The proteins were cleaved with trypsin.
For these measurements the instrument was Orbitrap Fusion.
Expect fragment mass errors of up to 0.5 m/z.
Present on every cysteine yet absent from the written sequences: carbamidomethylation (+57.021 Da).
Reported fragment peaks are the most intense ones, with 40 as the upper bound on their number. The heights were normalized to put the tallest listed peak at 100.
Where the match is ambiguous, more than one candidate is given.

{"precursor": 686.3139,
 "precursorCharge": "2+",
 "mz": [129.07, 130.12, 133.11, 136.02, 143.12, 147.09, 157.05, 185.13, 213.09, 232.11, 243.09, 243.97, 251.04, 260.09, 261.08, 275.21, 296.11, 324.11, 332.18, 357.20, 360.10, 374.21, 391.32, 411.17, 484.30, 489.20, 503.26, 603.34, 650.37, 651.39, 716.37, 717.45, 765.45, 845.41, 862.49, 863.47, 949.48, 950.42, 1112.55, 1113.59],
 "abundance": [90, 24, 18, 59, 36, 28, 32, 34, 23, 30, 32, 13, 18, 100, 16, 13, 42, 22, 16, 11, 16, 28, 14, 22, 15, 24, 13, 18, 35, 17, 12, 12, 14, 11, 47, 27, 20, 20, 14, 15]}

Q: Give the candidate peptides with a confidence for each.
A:
  VCYSPDFENLK (near certain)

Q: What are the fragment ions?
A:
m/z 129.07: y1-H2O
m/z 136.02: Y immonium
m/z 147.09: y1
m/z 232.11: a2
m/z 260.09: b2 or y2
m/z 357.20: y3-NH3
m/z 374.21: y3
m/z 503.26: y4
m/z 650.37: y5
m/z 651.39: y5 isotope
m/z 765.45: y6
m/z 845.41: y7-NH3
m/z 862.49: y7
m/z 863.47: y7 isotope
m/z 949.48: y8
m/z 1112.55: y9

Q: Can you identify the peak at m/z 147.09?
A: m/z: 147.09 | Ion: y1 | Description: the last residue (K), charge 1+